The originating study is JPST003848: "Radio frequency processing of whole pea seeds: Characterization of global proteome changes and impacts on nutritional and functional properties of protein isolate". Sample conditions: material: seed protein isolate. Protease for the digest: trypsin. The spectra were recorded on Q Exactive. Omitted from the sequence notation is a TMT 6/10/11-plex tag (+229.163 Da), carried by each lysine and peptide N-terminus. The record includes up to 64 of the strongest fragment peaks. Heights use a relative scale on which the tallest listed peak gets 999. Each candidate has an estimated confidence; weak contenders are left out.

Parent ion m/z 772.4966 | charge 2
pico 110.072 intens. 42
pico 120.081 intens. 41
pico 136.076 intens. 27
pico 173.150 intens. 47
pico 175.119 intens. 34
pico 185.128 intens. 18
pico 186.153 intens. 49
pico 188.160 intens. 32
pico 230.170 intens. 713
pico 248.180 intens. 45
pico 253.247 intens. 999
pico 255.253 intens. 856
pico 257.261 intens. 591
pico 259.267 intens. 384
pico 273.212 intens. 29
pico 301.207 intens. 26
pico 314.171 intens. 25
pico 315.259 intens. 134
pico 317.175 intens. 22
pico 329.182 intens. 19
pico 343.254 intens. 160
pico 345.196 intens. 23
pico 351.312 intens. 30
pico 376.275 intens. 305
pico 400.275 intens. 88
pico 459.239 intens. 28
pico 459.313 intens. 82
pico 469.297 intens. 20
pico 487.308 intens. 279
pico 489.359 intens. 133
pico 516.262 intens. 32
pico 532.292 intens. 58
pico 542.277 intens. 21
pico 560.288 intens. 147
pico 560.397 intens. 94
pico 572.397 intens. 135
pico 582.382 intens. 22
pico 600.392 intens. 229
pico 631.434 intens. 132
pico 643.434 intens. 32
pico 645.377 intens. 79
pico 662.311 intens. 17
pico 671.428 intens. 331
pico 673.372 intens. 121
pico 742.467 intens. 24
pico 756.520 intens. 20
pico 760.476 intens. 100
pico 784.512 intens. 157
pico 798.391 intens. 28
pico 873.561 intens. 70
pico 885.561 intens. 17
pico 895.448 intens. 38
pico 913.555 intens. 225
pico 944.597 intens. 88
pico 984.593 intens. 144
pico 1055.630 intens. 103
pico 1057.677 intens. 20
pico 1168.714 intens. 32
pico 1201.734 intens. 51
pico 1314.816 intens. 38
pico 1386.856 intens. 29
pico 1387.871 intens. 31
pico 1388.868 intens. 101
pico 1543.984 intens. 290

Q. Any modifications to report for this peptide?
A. No.

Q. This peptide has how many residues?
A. Residues: 11.

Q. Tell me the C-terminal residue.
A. Lysine, K.

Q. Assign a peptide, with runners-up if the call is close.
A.
1) LGSIAIEAALK (near certain)

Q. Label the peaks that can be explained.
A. 230.170 (tag ion); 314.171 (int. AIE); 315.259 (a1); 329.182 (int. GSIA); 343.254 (b1); 376.275 (y1); 400.275 (b2); 459.313 (a3); 469.297 (b3-H2O); 487.308 (b3); 489.359 (y2); 560.397 (y3); 572.397 (a4); 582.382 (b4-H2O); 600.392 (b4); 631.434 (y4); 643.434 (a5); 671.428 (b5); 742.467 (y5-H2O); 756.520 (a6); 760.476 (y5); 784.512 (b6); 873.561 (y6); 885.561 (a7); 913.555 (b7); 944.597 (y7); 984.593 (b8); 1055.630 (b9); 1057.677 (y8); 1168.714 (b10); 1201.734 (y10); 1543.984 (precursor)

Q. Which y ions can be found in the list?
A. y1, y2, y3, y4, y5, y6, y7, y8 and y10.

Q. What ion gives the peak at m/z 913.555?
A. At m/z 913.555: b7, corresponding to the first 7 residues (LGSIAIE), charge 1+.

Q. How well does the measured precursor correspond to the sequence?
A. That is an error of +2.3 ppm, since the calculated m/z is 772.4948.